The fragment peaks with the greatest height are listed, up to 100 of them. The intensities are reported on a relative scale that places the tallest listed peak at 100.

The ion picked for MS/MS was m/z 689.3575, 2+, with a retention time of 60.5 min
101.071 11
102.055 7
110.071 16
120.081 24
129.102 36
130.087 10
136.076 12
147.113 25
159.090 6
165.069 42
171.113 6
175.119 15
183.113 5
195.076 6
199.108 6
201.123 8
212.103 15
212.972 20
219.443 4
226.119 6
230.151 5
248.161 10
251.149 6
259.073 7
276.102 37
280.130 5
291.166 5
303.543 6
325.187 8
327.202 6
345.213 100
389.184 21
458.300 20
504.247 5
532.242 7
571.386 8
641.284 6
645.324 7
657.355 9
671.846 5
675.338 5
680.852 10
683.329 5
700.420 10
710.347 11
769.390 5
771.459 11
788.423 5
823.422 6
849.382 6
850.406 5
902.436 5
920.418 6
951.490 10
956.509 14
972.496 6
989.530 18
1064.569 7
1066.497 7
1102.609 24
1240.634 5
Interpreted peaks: y1 +K = 147.113; y2 +T = 248.161; y3 +P = 345.213; y4 +L = 458.300; y5 +I = 571.386; y6 +E = 700.420; y7 +A = 771.459; y8 +W(+31.99) = 989.530; y9 +L = 1102.609; b2 +M(+15.99)Q = 276.102; b3 +L = 389.184; b7 = 920.418; y1-H2O = 129.102; y1-NH3 = 130.087; y2-H2O = 230.151; y3-H2O = 327.202; y8-NH3 = 972.496; b2-CH4SO = 212.103; b2-NH3 = 259.073; b3-CH4SO = 325.187; parent-CH4SO^2 = 657.355; parent-NH3^2 = 680.852; internal PT-CO = 171.113; internal PT = 199.108; internal LW(+31.99)AE = 532.242; imm(Q) = 101.071; imm(E) = 102.055; imm(W) = 159.090
Peptide candidates:
#1 M(+15.99)QLW(+31.99)AEILPTK: 0.90
Calculated mass: 1376.7010 Da | Precursor error: -0.4 ppm | Explained intensity: 60% | Cleavages seen: 9 of 10 | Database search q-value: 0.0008 | Protein match: Carboxylic ester hydrolase (CES3, F1MI11) | Species: Bos taurus | Measured neutral mass: 1376.700 Da | Residues whose order the peaks leave open: M1-Q2

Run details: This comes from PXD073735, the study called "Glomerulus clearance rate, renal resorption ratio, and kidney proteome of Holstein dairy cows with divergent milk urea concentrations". The material is from Bos taurus. Recorded for this sample: strain: German Holstein; material: kidney cortex and medulla; medium: total mixed ration, 15% crude protein. Proteins were digested with trypsin. Tandem mass spectra were obtained on Q Exactive HF.